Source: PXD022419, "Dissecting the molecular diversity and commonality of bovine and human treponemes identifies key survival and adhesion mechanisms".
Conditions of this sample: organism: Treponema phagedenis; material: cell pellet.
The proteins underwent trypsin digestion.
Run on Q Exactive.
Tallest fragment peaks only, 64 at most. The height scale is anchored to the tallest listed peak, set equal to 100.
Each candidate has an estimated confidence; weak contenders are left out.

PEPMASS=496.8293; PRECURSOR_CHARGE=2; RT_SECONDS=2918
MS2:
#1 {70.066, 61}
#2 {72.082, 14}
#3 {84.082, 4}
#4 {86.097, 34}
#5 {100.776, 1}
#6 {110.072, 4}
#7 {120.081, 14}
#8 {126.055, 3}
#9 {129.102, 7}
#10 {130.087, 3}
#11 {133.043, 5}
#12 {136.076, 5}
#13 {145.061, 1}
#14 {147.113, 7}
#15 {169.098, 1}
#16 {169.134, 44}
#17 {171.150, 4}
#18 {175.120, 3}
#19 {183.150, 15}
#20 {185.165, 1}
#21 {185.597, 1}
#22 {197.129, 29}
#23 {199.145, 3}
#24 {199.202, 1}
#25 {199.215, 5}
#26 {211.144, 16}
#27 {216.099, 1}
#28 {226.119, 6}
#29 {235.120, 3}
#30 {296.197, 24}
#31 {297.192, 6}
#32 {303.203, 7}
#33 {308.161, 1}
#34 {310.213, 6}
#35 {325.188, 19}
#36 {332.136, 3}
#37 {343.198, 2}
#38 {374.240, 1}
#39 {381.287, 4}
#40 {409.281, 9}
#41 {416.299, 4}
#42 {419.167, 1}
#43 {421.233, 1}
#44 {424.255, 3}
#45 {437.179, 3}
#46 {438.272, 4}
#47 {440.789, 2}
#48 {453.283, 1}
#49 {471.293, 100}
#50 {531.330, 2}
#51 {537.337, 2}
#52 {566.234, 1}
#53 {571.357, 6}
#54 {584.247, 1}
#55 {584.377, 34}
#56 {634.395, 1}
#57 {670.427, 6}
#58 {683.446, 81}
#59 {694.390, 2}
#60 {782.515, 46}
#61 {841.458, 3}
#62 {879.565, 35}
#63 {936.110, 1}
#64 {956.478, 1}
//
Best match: LPVVIPAGVK
Estimated confidence: 0.99
Next best: n/a
Mods: none; Chemical formula: C48H85N11O11; Share of listed intensity explained: 85%; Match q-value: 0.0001; Protein match: Large ribosomal subunit protein uL6 (rplF, A0A0B7H039); Protein positions: 7-16; Measured neutral mass: 991.644 Da; Order not fixed by the main ion series: G8-V9
Explained peaks:
y5 471.293
y7 683.446
imm(P) 70.066
y8 782.515
int PV-CO 169.134
y9 879.565
imm(L/I) 86.097
y6 584.377
int PV 197.129
int PVV 296.197
int PAGV 325.188
b2 211.144
a2 183.150
imm(V) 72.082
b4 409.281
y1 147.113
y3 303.203
y1-H2O 129.102
int PAG 226.119
b3 310.213
imm(K-NH3) 84.082
a4 381.287
int VV-CO 171.150
int VV 199.145
y1-NH3 130.087
y4 374.240
int PA 169.098
Likely co-fragmented peptide: HPDSFC[Carbamidomethyl]SGAADFYDKLR, 4+, precursor 497.23. Ions: y1 175.120, b2 235.120, y3 416.299, b4 437.179, b5 584.247, y5 694.390, y6 841.458